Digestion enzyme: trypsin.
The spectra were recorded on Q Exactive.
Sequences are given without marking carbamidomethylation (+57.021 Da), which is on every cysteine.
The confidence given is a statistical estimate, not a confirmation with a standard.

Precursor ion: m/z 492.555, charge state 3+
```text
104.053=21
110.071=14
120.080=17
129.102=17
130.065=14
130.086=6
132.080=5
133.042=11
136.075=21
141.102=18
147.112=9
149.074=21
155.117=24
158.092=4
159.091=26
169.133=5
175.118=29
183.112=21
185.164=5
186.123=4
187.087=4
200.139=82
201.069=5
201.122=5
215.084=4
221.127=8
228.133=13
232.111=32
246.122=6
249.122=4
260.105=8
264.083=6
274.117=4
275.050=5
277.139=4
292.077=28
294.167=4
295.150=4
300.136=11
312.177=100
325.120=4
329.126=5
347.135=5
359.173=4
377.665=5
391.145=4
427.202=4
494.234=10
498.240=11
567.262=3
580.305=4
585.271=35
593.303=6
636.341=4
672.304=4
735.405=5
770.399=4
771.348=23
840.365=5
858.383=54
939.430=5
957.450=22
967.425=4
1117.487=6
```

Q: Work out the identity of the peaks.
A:
m/z 175.118: y(1)
m/z 312.177: y(2)
m/z 427.202: y(3)
m/z 498.240: y(4)
m/z 585.271: y(5)
m/z 771.348: y(6)
m/z 858.383: y(7)
m/z 957.450: y(8)
m/z 1117.487: y(9)
m/z 228.133: b(2)
m/z 359.173: b(3)
m/z 158.092: y(1)-17
m/z 294.167: y(2)-18
m/z 295.150: y(2)-17
m/z 567.262: y(5)-18
m/z 377.665: y(6)-17^2
m/z 840.365: y(7)-18
m/z 939.430: y(8)-18
m/z 672.304: y(11)-18^2
m/z 200.139: a(2)
m/z 232.111: int CV-28
m/z 246.122: int SW-28
m/z 260.105: int CV
m/z 264.083: int MC-28
m/z 274.117: int SW
m/z 292.077: int MC
m/z 329.126: int CVS-18
m/z 347.135: int CVS
m/z 391.145: int MCV
m/z 104.053: immonium M
m/z 110.071: immonium H
m/z 133.042: immonium C(cam)
m/z 159.091: immonium W

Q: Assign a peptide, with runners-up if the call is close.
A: NIMCVSWSADHR
Confidence in the match: firm, 99%
Other contenders: none

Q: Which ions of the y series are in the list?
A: y1, y2, y3, y4, y5, y6, y7, y8 and y9.

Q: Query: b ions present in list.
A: b2 and b3.